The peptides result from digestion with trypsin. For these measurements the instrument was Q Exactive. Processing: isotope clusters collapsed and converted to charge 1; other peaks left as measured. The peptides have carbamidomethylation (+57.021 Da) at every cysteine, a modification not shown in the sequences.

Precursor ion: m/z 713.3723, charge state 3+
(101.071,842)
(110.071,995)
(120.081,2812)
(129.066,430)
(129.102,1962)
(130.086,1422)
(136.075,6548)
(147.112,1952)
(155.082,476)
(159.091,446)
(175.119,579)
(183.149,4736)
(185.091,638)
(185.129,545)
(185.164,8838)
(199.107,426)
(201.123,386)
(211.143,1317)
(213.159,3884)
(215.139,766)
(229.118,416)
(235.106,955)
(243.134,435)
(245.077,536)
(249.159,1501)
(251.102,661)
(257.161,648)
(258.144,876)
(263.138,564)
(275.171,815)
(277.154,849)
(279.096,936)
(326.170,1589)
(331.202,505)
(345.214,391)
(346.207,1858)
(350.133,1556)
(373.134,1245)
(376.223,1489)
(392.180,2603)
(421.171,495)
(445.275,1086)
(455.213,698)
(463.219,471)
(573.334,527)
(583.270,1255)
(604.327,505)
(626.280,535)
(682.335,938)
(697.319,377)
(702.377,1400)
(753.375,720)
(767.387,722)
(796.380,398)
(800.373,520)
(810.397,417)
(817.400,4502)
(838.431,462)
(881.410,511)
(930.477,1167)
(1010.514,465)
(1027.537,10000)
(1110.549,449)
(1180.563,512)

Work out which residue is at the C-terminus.
It is lysine (K).

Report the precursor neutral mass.
The calculation (m/z − 1.00728) × 3 returns 2137.095 Da.

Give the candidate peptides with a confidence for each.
{"LVYLDYAATTPIDEQVAQK": 0.99}

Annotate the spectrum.
immonium Q (101.07) | y1-18 (129.10) | y1-17 (130.09) | immonium Y (136.08) | y1 (147.11) | int(PI-28) (183.15) | a2 (185.16) | int(TP) (199.11) | int(LD-28) (201.12) | int(PI) (211.14) | b2 (213.16) | int(LD) (229.12) | int(YA) (235.11) | int(DE) (245.08) | int(YL-28) (249.16) | int(DY-28) (251.10) | y2-18 (257.16) | y2-17 (258.14) | int(VY) (263.14) | y2 (275.17) | int(YL) (277.15) | int(DY) (279.10) | int(PID) (326.17) | y3 (346.21) | int(DYA) (350.13) | int(DEQ) (373.13) | b3 (376.22) | int(YLD) (392.18) | int(DYAA) (421.17) | y4 (445.28) | int(PIDE) (455.21) | int(LDYA) (463.22) | y5 (573.33) | int(PIDEQ) (583.27) | b5 (604.33) | int(PIDEQV) (682.34) | y6 (702.38) | b6 (767.39) | y7-17 (800.37) | y7 (817.40) | b7 (838.43) | y8 (930.48) | b9 (1010.51) | y9 (1027.54)

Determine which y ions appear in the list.
y1, y2, y3, y4, y5, y6, y7, y8 and y9.

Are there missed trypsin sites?
Count: 0.

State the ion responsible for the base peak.
For m/z 1027.537, the assignment is y9: the last 9 residues (PIDEQVAQK), charge 1+.